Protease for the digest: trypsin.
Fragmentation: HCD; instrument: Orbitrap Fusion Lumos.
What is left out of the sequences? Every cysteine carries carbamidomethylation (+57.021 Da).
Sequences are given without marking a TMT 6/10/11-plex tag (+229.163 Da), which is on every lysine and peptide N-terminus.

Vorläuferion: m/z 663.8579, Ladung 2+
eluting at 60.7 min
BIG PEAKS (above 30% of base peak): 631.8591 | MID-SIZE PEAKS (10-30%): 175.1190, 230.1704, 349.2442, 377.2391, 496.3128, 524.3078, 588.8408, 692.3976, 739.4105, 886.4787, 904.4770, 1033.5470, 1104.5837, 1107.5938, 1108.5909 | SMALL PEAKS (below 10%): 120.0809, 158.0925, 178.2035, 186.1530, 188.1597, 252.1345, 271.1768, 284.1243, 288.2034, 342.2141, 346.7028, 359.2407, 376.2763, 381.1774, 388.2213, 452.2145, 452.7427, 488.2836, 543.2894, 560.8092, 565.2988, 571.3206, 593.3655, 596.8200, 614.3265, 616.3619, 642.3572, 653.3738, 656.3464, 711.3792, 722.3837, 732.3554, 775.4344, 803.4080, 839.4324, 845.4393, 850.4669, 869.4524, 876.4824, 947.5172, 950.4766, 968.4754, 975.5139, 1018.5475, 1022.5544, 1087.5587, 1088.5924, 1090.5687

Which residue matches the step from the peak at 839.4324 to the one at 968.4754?
The residue matching the gap of 129.0430 is glutamate (E), residue mass 129.0426.

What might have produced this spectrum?
FFPAM(+15.99)EALR (secure, 99%)

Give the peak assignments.
120.0809 imm F, 158.0925 y1-NH3+, 175.1190 y1+, 230.1704 intact tag, 271.1768 y2-NH3+, 288.2034 y2+, 342.2141 y3-NH3+, 349.2442 a1+, 359.2407 y3+, 377.2391 b1+, 488.2836 y4+, 496.3128 a2+, 524.3078 b2+, 571.3206 y5-CH4SO+, 593.3655 a3+, 631.8591 prec-CH4SO++, 642.3572 y6-CH4SO+, 692.3976 b4+, 739.4105 y7-CH4SO+, 775.4344 b5-CH4SO+, 803.4080 y7+, 839.4324 b5+, 886.4787 y8-CH4SO+, 904.4770 b6-CH4SO+, 950.4766 y8+, 968.4754 b6+, 975.5139 b7-CH4SO+, 1088.5924 b8-CH4SO+